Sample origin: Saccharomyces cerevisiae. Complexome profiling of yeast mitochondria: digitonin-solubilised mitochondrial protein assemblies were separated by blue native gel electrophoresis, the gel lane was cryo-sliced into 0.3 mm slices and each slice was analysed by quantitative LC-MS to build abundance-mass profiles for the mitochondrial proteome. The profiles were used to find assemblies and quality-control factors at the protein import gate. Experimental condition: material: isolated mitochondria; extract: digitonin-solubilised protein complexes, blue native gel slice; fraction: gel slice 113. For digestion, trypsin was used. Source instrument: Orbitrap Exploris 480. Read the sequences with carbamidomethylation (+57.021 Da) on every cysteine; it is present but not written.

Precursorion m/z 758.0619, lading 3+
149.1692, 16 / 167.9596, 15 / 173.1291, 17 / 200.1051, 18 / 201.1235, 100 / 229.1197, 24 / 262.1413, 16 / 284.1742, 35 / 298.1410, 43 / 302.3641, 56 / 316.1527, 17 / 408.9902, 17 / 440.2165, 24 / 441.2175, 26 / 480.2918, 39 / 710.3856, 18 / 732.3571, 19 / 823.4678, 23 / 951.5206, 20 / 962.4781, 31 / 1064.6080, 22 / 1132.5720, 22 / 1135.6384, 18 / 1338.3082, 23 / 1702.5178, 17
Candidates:
1. DISLGVGM[Oxidation]SFNALQLTEPVHK (prob. 0.90)
PTMs: oxidation on M8; Precursor error: +3.1 ppm; Share of listed intensity explained: 53%; Cleavages seen: 9 of 20; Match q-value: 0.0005; Source protein: Non-selective voltage-gated ion channel 2 (POR2, P40478); Location: 252-272; Taxon: Saccharomyces cerevisiae
Peak identities: a(2)+ = 201.1235, b(2)+ = 229.1197, y(2)+ = 284.1742, b(3)-H2O+ = 298.1410, b(3)+ = 316.1527, y(4)+ = 480.2918, y(6)+ = 710.3856, y(7)+ = 823.4678, y(8)+ = 951.5206, y(9)+ = 1064.6080, y(10)+ = 1135.6384